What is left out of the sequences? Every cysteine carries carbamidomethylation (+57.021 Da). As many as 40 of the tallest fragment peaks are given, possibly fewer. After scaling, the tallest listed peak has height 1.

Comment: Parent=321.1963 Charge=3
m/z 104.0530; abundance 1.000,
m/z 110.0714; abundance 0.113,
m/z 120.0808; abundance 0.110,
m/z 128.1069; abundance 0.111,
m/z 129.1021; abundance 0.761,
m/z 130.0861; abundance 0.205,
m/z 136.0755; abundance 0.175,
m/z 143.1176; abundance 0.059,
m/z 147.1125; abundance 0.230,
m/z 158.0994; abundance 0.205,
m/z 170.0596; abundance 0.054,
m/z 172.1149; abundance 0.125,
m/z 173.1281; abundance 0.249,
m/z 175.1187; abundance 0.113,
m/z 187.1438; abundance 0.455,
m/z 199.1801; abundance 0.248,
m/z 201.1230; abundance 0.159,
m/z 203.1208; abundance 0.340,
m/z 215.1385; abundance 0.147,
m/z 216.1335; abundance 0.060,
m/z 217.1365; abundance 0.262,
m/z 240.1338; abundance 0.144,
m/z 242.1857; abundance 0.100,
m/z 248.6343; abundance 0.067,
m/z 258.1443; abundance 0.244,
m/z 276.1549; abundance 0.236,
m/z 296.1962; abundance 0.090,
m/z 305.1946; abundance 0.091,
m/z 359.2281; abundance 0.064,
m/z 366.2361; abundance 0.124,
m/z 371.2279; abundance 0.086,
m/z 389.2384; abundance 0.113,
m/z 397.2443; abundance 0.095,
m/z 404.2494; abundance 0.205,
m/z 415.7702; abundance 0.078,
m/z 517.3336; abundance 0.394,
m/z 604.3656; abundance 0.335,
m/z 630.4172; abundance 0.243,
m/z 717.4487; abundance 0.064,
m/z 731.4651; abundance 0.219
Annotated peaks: {"y1 +K": 147.11, "y2 +E": 276.15, "y3 +L": 389.24, "y4 +K": 517.33, "y5 +S": 604.37, "y6 +I": 717.45, "y6++": 359.23, "y7++ +L": 415.77, "y1-H2O": 129.10, "y1-NH3": 130.09, "y2-H2O": 258.14, "y3-H2O": 371.23, "a2": 217.14, "int(IS-CO)": 173.13, "int(IS)": 201.12, "int(SK)": 216.13, "int(KL)": 242.19, "M immonium": 104.05}
Match: MLISKLEK (45%) / MVTLLKEK (45%)

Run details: Species: Homo sapiens. Conditions of this sample: method: strong cation exchange fractionation; extract: strong cation exchange peptide fraction; fraction: SCX fraction X. Digestion protease: trypsin. Peptides were fragmented with HCD.